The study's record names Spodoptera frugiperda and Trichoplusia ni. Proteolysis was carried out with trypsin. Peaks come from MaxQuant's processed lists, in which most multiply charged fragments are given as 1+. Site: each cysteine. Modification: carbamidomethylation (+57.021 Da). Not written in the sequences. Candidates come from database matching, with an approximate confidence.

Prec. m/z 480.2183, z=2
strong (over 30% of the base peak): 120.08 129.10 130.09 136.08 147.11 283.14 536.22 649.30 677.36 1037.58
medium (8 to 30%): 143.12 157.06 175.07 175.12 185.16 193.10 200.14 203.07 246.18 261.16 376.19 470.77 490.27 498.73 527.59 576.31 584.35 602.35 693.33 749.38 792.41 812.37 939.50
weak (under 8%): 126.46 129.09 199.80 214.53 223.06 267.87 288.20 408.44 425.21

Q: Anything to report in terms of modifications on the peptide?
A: No, none.

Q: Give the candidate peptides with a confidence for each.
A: FYLCDNK [firm]

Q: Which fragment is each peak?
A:
649.30 → y5
283.14 → a2
120.08 → immonium F
129.10 → y1-H2O
136.08 → immonium Y
147.11 → y1
536.22 → y4
130.09 → y1-NH3
261.16 → y2
812.37 → y6
376.19 → y3

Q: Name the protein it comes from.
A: LIM domain transcription factor LMO4.1 isoform X1 (LOC118263459, A0A9R0E9K3, Spodoptera frugiperda), residues 184 to 190; the same sequence is also encoded elsewhere (other genes: 5).

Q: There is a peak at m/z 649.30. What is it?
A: m/z 649.30 is due to y5, that is, the last 5 residues (LCDNK), charge 1+.

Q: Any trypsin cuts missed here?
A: Zero missed sites.

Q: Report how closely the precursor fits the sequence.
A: Expected m/z 480.2182; deviation +0.2 ppm.